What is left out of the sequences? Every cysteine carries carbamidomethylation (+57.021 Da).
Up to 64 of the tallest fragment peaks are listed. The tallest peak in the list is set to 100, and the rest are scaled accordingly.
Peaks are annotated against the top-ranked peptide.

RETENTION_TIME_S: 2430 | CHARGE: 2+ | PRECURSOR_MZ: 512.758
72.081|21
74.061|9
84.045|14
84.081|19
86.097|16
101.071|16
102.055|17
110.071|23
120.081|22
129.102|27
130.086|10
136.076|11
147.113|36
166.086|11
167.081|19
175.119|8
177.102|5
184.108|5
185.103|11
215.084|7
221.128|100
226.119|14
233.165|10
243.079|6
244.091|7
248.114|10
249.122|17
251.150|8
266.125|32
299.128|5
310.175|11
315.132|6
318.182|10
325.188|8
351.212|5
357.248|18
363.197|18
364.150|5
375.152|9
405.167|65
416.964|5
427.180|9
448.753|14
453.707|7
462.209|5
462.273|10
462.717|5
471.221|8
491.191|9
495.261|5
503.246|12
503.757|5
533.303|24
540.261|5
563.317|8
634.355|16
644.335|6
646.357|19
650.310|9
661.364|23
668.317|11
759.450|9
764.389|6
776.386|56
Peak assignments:
- 72.081: immonium V
- 74.061: a1
- 84.045: immonium Q-NH3
- 101.071: immonium Q
- 120.081: immonium F
- 175.119: y1
- 221.128: a2
- 249.122: b2
- 315.132: internal DQA
- 363.197: y3
- 364.150: b3
- 503.757: prec-H2O 2+
- 533.303: y5
- 644.335: y6-NH3
- 661.364: y6
- 776.386: y7
First choice: TFDQAVTSR (prob. 99%)
Modifications: none | Chemical formula: C43H69N13O16 | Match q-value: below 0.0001 | Observed mass: 1023.501 Da
Looks chimeric with: GAHIGTMPLK (2+, m/z 512.78): y1 147.113, b3 266.125, y3 357.248, y6 646.357, b7 668.317

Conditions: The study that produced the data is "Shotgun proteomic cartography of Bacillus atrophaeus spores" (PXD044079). Sampled organism(s): Bacillus atrophaeus ATCC 9372. Sample conditions: strain: ATCC 9372; material: spores; extract: SDS-PAGE single band, trypsin digest. The digestion used trypsin. Acquired on Q Exactive HF.